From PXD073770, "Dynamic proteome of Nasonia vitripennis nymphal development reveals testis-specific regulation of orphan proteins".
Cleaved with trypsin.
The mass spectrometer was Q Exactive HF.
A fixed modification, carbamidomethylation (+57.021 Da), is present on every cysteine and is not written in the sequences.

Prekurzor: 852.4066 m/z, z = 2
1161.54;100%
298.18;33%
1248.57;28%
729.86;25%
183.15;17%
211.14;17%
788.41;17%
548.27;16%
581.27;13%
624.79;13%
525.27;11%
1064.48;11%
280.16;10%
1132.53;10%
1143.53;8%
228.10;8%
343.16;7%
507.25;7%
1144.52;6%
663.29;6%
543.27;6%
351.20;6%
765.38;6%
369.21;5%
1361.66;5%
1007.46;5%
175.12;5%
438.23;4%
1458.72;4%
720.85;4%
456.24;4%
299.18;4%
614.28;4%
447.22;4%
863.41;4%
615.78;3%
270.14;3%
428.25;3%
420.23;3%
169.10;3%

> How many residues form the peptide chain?
Length: 18 residues.

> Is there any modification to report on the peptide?
No, nothing to report.

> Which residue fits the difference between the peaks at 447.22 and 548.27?
Difference 101.05, in line with threonine (T) (residue mass 101.05).

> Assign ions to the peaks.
{"int AP": 169.10, "int PL-CO": 183.15, "int PL": 211.14, "b3-H2O": 228.10, "int PLS-H2O": 280.16, "int PLS": 298.18, "b4": 343.16, "int SAPL": 369.21, "a5": 428.25, "b5-H2O": 438.23, "y4": 447.22, "b5": 456.24, "b6-H2O": 525.27, "b6": 543.27, "y5": 548.27, "y12 2+": 581.27, "y13-H2O 2+": 615.78, "y13 2+": 624.79, "y6": 663.29, "y15-H2O 2+": 720.85, "y15 2+": 729.86, "y16 2+": 765.38, "y8": 863.41, "y10": 1007.46, "y11": 1064.48, "y12-H2O": 1143.53, "y12-NH3": 1144.52, "y12": 1161.54, "y13": 1248.57, "y14": 1361.66, "y15": 1458.72}

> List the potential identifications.
1. SSAPLSPGGSSLDTGNEK	0.99